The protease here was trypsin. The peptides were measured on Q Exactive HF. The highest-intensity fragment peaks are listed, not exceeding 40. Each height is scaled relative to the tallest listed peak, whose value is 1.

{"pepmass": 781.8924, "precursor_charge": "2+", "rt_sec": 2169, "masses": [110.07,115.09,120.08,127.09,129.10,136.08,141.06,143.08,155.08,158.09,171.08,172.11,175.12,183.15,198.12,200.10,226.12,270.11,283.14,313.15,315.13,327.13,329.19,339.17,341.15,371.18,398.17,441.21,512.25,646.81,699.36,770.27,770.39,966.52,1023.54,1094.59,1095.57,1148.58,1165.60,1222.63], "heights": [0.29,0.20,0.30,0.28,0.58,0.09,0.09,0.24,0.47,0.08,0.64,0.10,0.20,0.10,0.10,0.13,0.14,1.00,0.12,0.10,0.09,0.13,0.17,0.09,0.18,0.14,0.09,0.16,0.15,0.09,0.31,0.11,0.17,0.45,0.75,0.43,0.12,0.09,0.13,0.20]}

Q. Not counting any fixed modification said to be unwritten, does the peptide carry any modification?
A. Yes. Mods: carbamidomethylation on C14.

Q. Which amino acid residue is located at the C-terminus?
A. The residue is arginine (R).

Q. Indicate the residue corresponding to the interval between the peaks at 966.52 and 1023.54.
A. gap=57.02; residue=glycine (G); residue mass=57.02

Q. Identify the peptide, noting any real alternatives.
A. PGDAGAAGPVAPLC(cam)PGR (confident, 99%)

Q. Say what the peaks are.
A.
b3: 270.11
y10: 1023.54
b2: 155.08
y9: 966.52
y11: 1094.59
y6: 699.36
a2: 127.09
internal-AA: 143.08
internal-AA-CO: 115.09
y13: 1222.63
y1: 175.12
b4: 341.15
y3: 329.19
y7: 770.39
internal-PLC(cam): 371.18
internal-AGP: 226.12
y12: 1165.60
internal-AGA: 200.10
a4: 313.15
b5: 398.17
y12-NH3: 1148.58
internal-DAGA: 315.13
y1-NH3: 158.09

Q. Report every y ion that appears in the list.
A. y1, y3, y6, y7, y9, y10, y11, y12 and y13.

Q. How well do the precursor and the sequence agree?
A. Theory gives m/z 781.8908; the error is then +2.0 ppm.

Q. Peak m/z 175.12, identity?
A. m/z 175.12, ion y1, the last residue (R), charge 1+.